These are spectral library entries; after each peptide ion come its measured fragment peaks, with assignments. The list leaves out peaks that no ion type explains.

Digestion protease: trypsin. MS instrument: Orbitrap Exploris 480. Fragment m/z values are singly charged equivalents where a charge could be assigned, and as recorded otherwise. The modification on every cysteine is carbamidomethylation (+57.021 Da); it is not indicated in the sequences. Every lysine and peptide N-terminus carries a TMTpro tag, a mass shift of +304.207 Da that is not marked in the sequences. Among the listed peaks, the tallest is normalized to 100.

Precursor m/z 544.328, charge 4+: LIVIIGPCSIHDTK
305.214 19 whole tag
402.730 11 y4++
418.298 47 b1
451.319 18 y1
531.382 81 b2
552.364 8 y2
630.450 100 b3
667.393 23 y3
743.534 37 b4
804.451 19 y4
805.457 19 y4 M+1
1318.670 23 y9
P(correct): 99%